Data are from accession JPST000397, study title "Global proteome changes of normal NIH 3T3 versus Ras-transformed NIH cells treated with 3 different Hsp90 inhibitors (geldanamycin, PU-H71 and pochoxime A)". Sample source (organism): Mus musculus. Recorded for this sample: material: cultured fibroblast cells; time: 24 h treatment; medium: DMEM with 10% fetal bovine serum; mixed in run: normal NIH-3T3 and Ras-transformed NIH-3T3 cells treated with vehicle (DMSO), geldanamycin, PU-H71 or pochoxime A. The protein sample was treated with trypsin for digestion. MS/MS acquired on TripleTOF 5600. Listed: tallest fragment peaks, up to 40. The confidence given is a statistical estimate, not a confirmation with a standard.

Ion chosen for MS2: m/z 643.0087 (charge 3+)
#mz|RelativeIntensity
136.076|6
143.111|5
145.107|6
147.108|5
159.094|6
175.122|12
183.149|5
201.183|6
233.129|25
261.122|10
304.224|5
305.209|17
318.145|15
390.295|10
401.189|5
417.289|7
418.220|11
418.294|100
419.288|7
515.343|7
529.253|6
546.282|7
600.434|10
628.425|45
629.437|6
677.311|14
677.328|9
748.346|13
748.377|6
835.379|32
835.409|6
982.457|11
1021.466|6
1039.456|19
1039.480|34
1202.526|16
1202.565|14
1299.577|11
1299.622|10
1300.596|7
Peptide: [iTRAQ8plex]-LPLPYGFSAMQGWR (0.99)
Modified residues: an iTRAQ 8-plex tag on the N-terminus
Precursor mass error: -4.5 ppm
Intensity explained: 63%
From protein: Protein phosphatase 1G (Ppm1g, Q61074)
Position in protein: 23-36
Organism: Mus musculus
Neutral mass: 1926.004 Da
Fragment annotation:
imm(Y) 136.076
internal PY 261.122
cleaved tag 305.209
a1 390.295
y3-NH3 401.189
y3 418.220
b1 418.294
b2 515.343
y4-NH3 529.253
a3 600.434
b3 628.425
y5 677.311
y6 748.346
y7 835.379
y8 982.457
y9-H2O 1021.466
y9 1039.456
y10 1202.526
y11 1299.577